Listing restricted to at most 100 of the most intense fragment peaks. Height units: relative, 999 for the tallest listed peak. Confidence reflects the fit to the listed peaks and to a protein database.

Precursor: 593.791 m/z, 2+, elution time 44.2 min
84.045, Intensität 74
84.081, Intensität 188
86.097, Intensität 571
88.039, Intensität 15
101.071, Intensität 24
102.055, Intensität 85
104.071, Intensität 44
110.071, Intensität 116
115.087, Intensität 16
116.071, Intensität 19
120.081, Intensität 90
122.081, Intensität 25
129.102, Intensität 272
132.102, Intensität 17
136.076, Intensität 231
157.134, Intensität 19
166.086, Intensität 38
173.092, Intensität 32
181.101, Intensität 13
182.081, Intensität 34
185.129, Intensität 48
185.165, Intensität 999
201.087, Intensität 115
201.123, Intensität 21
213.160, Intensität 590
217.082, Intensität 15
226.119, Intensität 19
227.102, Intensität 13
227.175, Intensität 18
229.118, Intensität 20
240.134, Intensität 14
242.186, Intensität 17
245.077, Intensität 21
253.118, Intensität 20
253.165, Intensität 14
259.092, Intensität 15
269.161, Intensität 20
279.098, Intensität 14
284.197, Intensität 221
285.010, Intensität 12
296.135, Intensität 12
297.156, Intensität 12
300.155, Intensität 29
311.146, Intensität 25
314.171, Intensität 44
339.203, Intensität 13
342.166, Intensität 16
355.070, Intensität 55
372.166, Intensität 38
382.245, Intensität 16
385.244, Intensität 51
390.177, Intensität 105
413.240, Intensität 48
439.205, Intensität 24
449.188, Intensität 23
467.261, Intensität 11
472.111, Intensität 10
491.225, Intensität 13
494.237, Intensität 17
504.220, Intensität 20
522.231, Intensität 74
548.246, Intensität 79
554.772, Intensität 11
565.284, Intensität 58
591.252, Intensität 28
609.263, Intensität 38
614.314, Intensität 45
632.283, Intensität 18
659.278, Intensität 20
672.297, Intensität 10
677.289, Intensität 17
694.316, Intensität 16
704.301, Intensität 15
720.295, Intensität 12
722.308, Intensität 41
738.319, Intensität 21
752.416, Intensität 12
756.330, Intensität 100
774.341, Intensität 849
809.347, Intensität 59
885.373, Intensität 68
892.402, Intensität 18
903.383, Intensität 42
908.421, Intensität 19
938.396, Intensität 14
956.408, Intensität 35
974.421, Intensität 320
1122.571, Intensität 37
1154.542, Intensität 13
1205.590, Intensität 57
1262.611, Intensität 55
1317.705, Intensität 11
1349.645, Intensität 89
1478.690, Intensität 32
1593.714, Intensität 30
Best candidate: VIAEPEGTHSF, confident
Molecular formula: C53H79N13O18; Monoisotopic mass: 1185.5666 Da; Explained intensity: 70%; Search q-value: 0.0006; From protein: Caveolin-1 (CAV1, Q03135); Organism: Homo sapiens; Stretches of unproven order: V1-I2
Fragment matches: 84.045 immonium E-H2O; 86.097 immonium L/I; 102.055 immonium E; 110.071 immonium H; 120.081 immonium F; 157.134 int IA-CO; 166.086 y1; 173.092 int AE-CO; 185.129 int IA; 185.165 a2; 201.087 int AE; 213.160 b2; 227.102 int EP; 253.118 y2; 284.197 b3; 296.135 int GTH; 314.171 int IAE; 372.166 y3-H2O; 385.244 a4; 390.177 y3; 413.240 b4; 491.225 y4; 522.231 int PEGTH; 548.246 y5; 609.263 int PEGTHS; 659.278 y6-H2O; 677.289 y6; 756.330 y7-H2O; 774.341 y7; 885.373 y8-H2O; 903.383 y8; 956.408 y9-H2O; 974.421 y9

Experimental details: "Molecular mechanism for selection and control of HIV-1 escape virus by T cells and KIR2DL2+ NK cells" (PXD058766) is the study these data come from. The study covers Homo sapiens and Human immunodeficiency virus 1. Sample details: strain: CD4.221-C*12:02; material: B lymphoblastoid cells; treatment: HIV-1 NL4-3 PolV472A infection; genotype: virus Pol V472A mutant; time: 3 days post infection; extract: HLA class I peptides (W6/32 immunoprecipitation); fraction: odd fraction pool. The peptides under study were measured in the absence of a protease digestion step. The instrument in this experiment was Q Exactive HF.